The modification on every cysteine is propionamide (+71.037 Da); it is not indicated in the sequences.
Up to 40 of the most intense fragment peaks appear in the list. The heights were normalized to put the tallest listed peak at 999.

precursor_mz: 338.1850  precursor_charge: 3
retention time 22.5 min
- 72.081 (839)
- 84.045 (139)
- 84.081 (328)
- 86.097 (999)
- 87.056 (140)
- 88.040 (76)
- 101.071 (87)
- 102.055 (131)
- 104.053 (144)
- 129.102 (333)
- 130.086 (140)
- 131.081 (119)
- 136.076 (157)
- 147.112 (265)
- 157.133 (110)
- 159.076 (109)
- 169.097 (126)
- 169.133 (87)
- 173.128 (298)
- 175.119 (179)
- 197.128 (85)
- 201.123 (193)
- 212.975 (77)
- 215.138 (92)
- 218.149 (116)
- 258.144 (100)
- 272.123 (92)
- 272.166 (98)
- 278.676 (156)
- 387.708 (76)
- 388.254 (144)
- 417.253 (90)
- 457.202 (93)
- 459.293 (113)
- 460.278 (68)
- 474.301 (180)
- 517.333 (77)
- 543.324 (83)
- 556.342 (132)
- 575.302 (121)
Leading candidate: VGDANPALQK (prob. 99%)
PTMs: none; Molecular formula: C43H73N13O15; Theoretical neutral mass: 1011.5349 Da; Intensity explained: 62%; Backbone bonds with an ion: 5 of 9; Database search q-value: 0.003; Organism: Bos taurus; Observed mass: 1011.533 Da; Stretches of unproven order: V1-D3, A4-N5, L8-Q9
Annotated peaks: 147.112 -> y(1), 388.254 -> y(3), 459.293 -> y(4), 556.342 -> y(5), 278.676 -> y(5)^2, 272.123 -> b(3), 457.202 -> b(5), 130.086 -> y(1)-NH3, 258.144 -> y(2)-NH3, 129.102 -> a(2), 169.097 -> internal PA, 72.081 -> imm(V), 84.045 -> imm(Q-NH3), 84.081 -> imm(K-NH3), 86.097 -> imm(L/I), 87.056 -> imm(N), 88.040 -> imm(D), 101.071 -> imm(Q)

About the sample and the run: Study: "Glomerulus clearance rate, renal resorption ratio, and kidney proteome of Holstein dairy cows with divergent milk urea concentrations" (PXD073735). The sample originates from Bos taurus. Sample conditions: strain: German Holstein; material: kidney cortex and medulla; medium: total mixed ration, 15% crude protein. The digesting enzyme was trypsin. Acquired on Q Exactive HF.